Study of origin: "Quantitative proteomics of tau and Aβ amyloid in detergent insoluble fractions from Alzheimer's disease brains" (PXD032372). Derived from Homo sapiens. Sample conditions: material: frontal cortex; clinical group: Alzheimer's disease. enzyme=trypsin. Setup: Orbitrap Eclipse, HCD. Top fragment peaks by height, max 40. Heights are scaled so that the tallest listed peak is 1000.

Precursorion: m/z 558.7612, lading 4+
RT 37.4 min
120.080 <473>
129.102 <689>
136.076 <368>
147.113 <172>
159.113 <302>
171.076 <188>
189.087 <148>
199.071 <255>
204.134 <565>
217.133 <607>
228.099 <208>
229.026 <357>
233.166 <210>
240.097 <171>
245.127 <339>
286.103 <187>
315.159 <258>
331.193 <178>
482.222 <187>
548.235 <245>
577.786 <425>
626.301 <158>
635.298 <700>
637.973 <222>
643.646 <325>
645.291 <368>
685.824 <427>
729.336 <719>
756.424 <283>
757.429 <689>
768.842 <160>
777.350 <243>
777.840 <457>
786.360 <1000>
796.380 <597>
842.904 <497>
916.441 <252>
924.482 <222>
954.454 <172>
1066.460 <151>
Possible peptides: {"ESSPFINSTDTEKGKEYDGK": "secure"}
Formula: C95H146N24O38
Calculated monoisotopic mass: 2231.0230 Da
Matched intensity: 72%
Cleavages seen: 13 of 19
Interpreted peaks:
120.080 <473> [immonium F]
129.102 <689> [y1-H2O]
136.076 <368> [immonium Y]
147.113 <172> [y1]
159.113 <302> [n/a]
171.076 <188> [n/a]
189.087 <148> [a2]
199.071 <255> [b2-H2O]
204.134 <565> [y2]
217.133 <607> [int(PF-CO)]
228.099 <208> [n/a]
229.026 <357> [n/a]
233.166 <210> [n/a]
240.097 <171> [n/a]
245.127 <339> [int(PF)]
286.103 <187> [b3-H2O]
315.159 <258> [n/a]
331.193 <178> [n/a]
482.222 <187> [y4]
548.235 <245> [b5]
577.786 <425> [y10²⁺]
626.301 <158> [y11-H2O²⁺]
635.298 <700> [y11²⁺]
637.973 <222> [n/a]
643.646 <325> [y17³⁺]
645.291 <368> [n/a]
685.824 <427> [y12²⁺]
729.336 <719> [y13²⁺]
756.424 <283> [n/a]
757.429 <689> [n/a]
768.842 <160> [n/a]
777.350 <243> [y14-H2O²⁺]
777.840 <457> [y14-NH3²⁺]
786.360 <1000> [y14²⁺]
796.380 <597> [y7]
842.904 <497> [y15²⁺]
916.441 <252> [y16²⁺]
924.482 <222> [y8]
954.454 <172> [n/a]
1066.460 <151> [n/a]